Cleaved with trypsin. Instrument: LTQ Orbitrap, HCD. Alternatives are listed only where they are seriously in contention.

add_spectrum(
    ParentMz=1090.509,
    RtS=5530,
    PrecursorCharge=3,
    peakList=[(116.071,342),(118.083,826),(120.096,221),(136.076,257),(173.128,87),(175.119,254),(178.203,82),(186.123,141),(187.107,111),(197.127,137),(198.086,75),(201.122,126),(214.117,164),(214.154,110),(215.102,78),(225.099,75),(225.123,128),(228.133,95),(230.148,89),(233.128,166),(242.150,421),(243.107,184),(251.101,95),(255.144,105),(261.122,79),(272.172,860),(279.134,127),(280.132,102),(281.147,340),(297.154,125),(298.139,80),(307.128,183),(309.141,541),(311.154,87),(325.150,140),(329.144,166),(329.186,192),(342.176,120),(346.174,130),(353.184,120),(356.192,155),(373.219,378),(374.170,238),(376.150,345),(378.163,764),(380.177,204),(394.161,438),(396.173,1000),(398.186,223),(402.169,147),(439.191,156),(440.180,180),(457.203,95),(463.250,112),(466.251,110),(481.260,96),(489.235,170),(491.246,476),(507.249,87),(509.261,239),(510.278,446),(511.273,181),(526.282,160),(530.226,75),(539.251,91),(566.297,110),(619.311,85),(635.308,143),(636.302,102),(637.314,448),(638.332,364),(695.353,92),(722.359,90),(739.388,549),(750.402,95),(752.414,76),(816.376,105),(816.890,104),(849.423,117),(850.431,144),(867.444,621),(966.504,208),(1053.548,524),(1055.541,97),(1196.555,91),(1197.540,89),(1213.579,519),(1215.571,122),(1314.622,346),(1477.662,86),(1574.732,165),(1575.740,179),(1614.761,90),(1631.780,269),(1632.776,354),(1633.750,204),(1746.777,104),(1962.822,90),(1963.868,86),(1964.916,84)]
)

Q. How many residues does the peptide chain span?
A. Length: 28 residues.

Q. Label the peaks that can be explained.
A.
120.10,a1
136.08,imm(Y)
175.12,y1
255.14,y2-NH3
272.17,y2
311.15,b2
329.14,internal-NVD
342.18,internal-QNV
356.19,y3-NH3
373.22,y3
380.18,b3-H2O
398.19,b3
457.20,internal-QNVD
510.28,y4
511.27,b4
638.33,y5
722.36,y6-NH3
739.39,y6
752.41,b6
816.38,y14++
849.42,y7-H2O
850.43,y7-NH3
867.44,y7
966.50,y8
1053.55,y9
1196.56,y10-NH3
1213.58,y10
1314.62,y11
1477.66,y12
1574.73,y13
1575.74,y13 13C
1614.76,y14-NH3
1631.78,y14
1632.78,y14 13C
1746.78,y15
1962.82,y17

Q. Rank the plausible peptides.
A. (me2+4)-DYSLQIQNVDVTDDGPYTC(cam)SVQTQHTPR (90%)

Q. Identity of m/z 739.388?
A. At m/z 739.388: y6, corresponding to the last 6 residues (TQHTPR), charge 1+.